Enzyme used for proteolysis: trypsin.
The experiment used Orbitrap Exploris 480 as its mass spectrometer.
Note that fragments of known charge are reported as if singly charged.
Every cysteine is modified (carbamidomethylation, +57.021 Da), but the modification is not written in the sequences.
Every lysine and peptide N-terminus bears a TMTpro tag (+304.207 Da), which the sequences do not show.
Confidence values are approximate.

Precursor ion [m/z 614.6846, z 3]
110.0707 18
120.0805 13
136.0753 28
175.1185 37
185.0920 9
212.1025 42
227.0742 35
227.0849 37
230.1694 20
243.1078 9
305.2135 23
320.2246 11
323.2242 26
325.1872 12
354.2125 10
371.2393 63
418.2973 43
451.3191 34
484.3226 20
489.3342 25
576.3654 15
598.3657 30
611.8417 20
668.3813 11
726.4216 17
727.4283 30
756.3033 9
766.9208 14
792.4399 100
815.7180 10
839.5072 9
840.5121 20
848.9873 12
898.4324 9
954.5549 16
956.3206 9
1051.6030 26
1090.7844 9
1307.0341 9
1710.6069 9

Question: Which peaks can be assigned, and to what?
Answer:
- y1 +R, 175.1185
- y3 +PV, 371.2393
- y4 +I, 484.3226
- y5 +N, 598.3657
- y6 +Q, 726.4216
- y7 +L, 839.5072
- b1 +L, 418.2973
- b2 +A, 489.3342
- b3 +S, 576.3654
- b5 +TD, 792.4399
- y3-NH3, 354.2125
- internal PN, 212.1025
- internal QN, 243.1078
- internal PNL, 325.1872
- cleaved tag, 305.2135

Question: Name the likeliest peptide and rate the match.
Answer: {"LASTDPNLQNIPVR": "99%"}

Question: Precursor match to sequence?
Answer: The theoretical m/z is 614.6850, which gives an error of -0.6 ppm.